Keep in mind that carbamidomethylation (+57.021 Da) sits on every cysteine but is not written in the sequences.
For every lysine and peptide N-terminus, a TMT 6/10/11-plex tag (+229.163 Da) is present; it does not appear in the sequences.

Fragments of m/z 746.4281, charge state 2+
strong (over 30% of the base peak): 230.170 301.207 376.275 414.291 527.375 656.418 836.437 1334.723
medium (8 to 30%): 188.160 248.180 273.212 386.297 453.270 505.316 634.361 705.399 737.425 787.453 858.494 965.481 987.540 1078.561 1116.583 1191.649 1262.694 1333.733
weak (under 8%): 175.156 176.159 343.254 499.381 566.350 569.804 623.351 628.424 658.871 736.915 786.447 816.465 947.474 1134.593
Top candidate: ALLEMAEEK [0.99]
Mods: only the fixed ones
Molecular formula: C60[13C]8H116N12[15N]2O20S
Calculated monoisotopic mass: 1490.8420 Da
Backbone bonds with an ion: 8 of 8
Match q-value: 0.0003
Protein match: Taxilin alpha (TXLNA, A0A3Q3B2W9)
Location: 423-431
Species: Gallus gallus
Observed mass: 1490.842 Da
Order taken from the database: none
Annotated peaks:
  230.170 cleaved tag
  414.291 b2
  656.418 b4
  301.207 b1
  376.275 y1
  836.437 y5
  527.375 b3
  1078.561 y7
  965.481 y6
  705.399 y4
  505.316 y2
  858.494 b6
  787.453 b5
  1191.649 y8
  987.540 b7
  273.212 a1
  634.361 y3
  386.297 a2
  1116.583 b8
  737.425 p-18(2+)
  628.424 a4
  947.474 y6-18
  499.381 a3

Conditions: Source species: Gallus gallus. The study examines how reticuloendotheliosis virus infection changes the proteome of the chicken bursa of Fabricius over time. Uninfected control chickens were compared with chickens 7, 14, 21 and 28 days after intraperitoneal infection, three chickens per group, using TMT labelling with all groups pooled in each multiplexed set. Digestion was done with trypsin. Precursors were fragmented using HCD; instrument: Q Exactive Plus.